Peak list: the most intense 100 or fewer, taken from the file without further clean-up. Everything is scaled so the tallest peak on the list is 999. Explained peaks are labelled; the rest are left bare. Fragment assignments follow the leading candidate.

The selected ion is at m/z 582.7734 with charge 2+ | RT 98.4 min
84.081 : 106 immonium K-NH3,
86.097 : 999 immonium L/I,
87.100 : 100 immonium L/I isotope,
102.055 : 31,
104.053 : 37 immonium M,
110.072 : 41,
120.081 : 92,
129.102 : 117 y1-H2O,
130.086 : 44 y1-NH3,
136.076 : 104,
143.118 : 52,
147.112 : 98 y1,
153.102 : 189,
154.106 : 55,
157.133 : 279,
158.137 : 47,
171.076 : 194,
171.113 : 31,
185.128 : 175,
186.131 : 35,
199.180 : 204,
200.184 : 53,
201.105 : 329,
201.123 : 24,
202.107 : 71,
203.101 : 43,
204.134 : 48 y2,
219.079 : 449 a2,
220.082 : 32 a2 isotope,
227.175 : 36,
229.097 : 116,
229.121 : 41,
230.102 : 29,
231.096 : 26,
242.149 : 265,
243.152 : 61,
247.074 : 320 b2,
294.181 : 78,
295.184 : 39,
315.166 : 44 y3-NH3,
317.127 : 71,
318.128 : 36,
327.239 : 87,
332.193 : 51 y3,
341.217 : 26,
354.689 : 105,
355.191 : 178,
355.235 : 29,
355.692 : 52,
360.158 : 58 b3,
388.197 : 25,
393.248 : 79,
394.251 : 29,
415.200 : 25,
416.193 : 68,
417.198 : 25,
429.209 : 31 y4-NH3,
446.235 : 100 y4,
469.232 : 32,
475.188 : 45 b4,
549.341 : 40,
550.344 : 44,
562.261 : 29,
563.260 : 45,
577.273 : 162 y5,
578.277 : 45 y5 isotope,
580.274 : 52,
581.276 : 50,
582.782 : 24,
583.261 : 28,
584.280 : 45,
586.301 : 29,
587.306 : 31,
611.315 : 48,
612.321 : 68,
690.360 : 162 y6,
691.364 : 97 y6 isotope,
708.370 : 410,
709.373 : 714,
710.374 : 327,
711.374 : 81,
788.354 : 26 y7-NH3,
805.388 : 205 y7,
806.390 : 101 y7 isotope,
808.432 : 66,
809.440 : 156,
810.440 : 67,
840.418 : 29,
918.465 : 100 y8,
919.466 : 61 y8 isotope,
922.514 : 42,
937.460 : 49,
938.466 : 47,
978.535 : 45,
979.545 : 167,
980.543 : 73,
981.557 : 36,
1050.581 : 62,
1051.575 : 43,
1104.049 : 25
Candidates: {"DMLDIMNQGK": 0.99}
Formula: C47H81N13O17S2
Precursor error: +0.7 ppm
Organism: Bacillus atrophaeus
Neutral mass: 1163.532 Da
Likely interfering peptide: LAGLVC(cam)GVVFK (2+, m/z 581.84): b2 = 185.128 | b3 = 242.149 | y2 = 294.181 | b4 = 355.235 | y3 = 393.248 | y5 = 549.341 | y6 = 709.373 | y7 = 808.432

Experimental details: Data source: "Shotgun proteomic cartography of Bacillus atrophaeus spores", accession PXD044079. The sample was prepared from Bacillus atrophaeus ATCC 9372. The sample: strain: ATCC 9372; material: spores; extract: SDS-PAGE single band, trypsin digest. Proteolysis was carried out with trypsin. Instrument used: Q Exactive HF.